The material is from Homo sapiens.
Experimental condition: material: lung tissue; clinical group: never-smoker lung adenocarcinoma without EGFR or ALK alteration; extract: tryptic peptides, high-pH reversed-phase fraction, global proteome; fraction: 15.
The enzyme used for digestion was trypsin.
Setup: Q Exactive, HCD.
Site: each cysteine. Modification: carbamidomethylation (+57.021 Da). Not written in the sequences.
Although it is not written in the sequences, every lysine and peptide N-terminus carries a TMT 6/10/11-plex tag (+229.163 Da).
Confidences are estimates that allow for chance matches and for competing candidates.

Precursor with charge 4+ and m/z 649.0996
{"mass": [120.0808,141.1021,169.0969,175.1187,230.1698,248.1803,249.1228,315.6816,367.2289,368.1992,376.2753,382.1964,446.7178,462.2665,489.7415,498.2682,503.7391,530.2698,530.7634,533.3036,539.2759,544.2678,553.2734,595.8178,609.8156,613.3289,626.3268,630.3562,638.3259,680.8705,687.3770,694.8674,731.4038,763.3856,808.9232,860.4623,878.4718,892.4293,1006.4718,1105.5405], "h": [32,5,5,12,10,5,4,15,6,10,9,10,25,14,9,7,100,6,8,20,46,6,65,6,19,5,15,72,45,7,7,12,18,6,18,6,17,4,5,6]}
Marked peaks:
y1 +R: 175.1187
y4 +SSL: 462.2665
y5 +A: 533.3036
y6 +P: 630.3562
y6++: 315.6816
y7 +T: 731.4038
y8 +F: 878.4718
b1 +H: 367.2289
b2 +M: 498.2682
b3 +Q: 626.3268
b4 +H: 763.3856
b4++: 382.1964
b5 +E: 892.4293
b5++: 446.7178
b6 +N: 1006.4718
b6++: 503.7391
b7 +V: 1105.5405
b7++: 553.2734
b8++ +I: 609.8156
b9++ +G: 638.3259
b10++ +L: 694.8674
b12++ +LD: 808.9232
y6-NH3: 613.3289
y8-H2O: 860.4623
b7-H2O++: 544.2678
internal PA-CO: 141.1021
internal PA: 169.0969
internal FT: 249.1228
imm F: 120.0808
cleaved tag: 230.1698
Candidate sequences:
1) HMQHENVIGLLDVFTPASSLR | 99%
PTMs: only the fixed ones
Elemental formula: C112[13C]4H186N31[15N]O33S
Theoretical neutral mass: 2592.3685 Da
Mass error: +0.3 ppm
Bonds covered: 17 of 20
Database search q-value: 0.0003
Protein match: Mitogen-activated protein kinase 13 (MAPK13, O15264)
Organism: Homo sapiens